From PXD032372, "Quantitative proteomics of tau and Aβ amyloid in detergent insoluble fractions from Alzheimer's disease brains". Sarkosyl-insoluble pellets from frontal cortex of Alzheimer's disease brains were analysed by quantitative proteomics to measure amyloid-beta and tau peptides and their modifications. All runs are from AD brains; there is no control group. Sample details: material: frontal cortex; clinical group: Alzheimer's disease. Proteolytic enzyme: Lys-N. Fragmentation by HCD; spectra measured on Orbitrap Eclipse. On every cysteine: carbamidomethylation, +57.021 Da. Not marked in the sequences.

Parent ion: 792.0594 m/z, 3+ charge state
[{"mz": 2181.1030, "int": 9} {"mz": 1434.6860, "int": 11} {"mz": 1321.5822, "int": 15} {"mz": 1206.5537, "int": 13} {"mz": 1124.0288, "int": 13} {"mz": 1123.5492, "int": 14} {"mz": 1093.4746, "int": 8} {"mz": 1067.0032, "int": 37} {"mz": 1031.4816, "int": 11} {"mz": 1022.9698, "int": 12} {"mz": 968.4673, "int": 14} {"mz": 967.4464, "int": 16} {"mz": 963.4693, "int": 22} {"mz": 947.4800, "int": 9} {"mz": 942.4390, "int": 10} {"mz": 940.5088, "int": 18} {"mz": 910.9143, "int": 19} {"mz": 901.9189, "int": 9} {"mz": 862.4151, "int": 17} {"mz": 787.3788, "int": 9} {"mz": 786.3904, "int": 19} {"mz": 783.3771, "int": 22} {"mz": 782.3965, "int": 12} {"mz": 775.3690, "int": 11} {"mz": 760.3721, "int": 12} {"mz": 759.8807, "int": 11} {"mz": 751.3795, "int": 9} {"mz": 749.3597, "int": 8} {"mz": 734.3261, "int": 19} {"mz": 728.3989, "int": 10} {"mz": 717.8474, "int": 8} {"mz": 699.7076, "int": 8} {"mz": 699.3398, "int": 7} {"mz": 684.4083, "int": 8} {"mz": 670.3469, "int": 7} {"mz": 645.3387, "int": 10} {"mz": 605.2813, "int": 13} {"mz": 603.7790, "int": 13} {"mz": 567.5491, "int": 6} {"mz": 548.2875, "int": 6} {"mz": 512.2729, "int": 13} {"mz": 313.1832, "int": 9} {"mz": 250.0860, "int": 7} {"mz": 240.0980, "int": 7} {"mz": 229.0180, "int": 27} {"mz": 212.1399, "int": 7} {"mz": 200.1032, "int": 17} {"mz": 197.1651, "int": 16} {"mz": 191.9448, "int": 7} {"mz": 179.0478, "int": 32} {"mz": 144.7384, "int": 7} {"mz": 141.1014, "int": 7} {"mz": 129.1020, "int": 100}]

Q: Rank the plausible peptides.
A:
#1 KIAQLEEQLDNETKERQAAC, probability 0.99

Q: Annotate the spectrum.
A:
  179.0478 y1
  200.1032 int AQ
  212.1399 b4-H2O++
  250.0860 y2
  603.7790 y10++
  605.2813 y5
  717.8474 y12++
  734.3261 y6
  749.3597 y19+++
  786.3904 p-NH3+++
  862.4151 y7
  901.9189 y15-H2O++
  910.9143 y15++
  940.5088 b8
  963.4693 y8
  967.4464 y16++
  1022.9698 y17-NH3++
  1031.4816 y17++
  1067.0032 y18++
  1123.5492 y19++
  1206.5537 y10
  1321.5822 y11
  1434.6860 y12